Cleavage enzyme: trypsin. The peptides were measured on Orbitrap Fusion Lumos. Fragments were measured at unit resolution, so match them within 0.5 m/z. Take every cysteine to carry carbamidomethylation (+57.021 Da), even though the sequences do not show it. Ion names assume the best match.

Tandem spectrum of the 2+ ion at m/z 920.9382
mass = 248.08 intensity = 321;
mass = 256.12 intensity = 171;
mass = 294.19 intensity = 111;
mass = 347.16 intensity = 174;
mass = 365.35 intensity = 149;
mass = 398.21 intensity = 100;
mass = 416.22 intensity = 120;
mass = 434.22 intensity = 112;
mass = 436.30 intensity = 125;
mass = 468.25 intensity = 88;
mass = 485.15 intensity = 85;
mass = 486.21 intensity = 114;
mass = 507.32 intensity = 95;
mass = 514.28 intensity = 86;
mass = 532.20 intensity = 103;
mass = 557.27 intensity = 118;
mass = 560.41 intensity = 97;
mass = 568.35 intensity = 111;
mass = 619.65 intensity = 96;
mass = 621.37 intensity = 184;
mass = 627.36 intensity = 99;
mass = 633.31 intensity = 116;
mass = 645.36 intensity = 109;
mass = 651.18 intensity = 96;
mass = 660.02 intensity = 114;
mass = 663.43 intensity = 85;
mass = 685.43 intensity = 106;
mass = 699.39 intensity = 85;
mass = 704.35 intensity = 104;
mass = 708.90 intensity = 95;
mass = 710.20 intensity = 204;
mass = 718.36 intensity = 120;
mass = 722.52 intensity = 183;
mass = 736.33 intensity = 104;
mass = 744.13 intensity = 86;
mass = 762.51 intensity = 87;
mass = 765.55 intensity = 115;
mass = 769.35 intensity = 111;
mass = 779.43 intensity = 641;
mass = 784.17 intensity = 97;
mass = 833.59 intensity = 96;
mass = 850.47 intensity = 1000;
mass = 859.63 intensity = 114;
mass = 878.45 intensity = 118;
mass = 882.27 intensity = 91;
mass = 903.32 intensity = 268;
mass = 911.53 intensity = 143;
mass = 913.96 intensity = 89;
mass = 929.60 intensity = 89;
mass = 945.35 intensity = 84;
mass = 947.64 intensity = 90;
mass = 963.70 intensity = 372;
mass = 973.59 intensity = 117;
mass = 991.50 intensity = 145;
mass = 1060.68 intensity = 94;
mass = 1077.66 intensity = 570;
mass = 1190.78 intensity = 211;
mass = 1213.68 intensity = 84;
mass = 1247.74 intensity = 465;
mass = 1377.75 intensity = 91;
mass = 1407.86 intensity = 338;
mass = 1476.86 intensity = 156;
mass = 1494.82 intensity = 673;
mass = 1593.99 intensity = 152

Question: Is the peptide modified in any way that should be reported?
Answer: No, nothing to report.

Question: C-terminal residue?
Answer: Lysine (K).

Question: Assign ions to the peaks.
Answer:
mz,ion
294.19,y2
365.35,y3
436.30,y4
507.32,y5
621.37,y6
722.52,y7
779.43,y8
850.47,y9
963.70,y10
1077.66,y11
1190.78,y12
1247.74,y13
1407.86,y14
1494.82,y15
1593.99,y16
248.08,b2
347.16,b3
434.22,b4
651.18,b6
878.45,b8
991.50,b9
762.51,y8-17
833.59,y9-17
1060.68,y11-17
416.22,b4-18
633.31,b6-18
973.59,b9-18
736.33,a7
704.35,y7-18 or y14(2+)
1476.86,b15 or y15-18

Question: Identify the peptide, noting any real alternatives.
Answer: SCVSCGLNIAGTNAAAFK (confident)